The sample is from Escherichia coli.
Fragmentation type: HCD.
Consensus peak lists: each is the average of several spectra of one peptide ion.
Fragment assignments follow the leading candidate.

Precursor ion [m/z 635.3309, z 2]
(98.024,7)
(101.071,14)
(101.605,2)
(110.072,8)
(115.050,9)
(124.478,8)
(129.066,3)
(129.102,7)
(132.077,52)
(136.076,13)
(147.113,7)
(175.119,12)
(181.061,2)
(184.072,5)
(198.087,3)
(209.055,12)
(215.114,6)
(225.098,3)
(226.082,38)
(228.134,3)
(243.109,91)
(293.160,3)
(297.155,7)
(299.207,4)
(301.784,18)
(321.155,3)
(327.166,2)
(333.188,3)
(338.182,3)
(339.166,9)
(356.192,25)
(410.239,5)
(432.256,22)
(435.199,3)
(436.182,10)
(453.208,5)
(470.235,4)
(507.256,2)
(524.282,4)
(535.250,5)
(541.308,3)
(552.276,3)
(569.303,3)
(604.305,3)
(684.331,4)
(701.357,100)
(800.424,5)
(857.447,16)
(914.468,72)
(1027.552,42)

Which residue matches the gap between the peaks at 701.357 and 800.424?
Gap of 99.067 observed, consistent with residue mass 99.068 for valine (V).

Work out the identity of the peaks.
101.071 is imm. Q, 115.050 is int. GG, 175.119 is y(1)+, 215.114 is a(2)+, 225.098 is b(2)-H2O+, 226.082 is b(2)-NH3+, 228.134 is int. LGG, 243.109 is b(2)+, 333.188 is y(3)+, 338.182 is b(3)-H2O+, 339.166 is b(3)-NH3+, 356.192 is b(3)+, 432.256 is y(4)+, 453.208 is b(5)-NH3+, 470.235 is b(5)+, 541.308 is a(6)+, 552.276 is b(6)-NH3+, 569.303 is b(6)+, 604.305 is y(6)+, 684.331 is y(7)-NH3+, 701.357 is y(7)+, 800.424 is y(8)+, 857.447 is y(9)+, 914.468 is y(10)+, 1027.552 is y(11)+

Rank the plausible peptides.
NQLGGVPGDVASR, 99%

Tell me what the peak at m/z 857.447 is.
What appears at m/z 857.447 is y(9)+, namely the last 9 residues (GVPGDVASR), charge 1+.

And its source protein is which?
Ferric citrate uptake sigma factor regulator FecR (fecR, P23485), residues 58 to 70.

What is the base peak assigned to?
m/z 701.357 is assigned as y(7)+, that is, the last 7 residues (PGDVASR), charge 1+.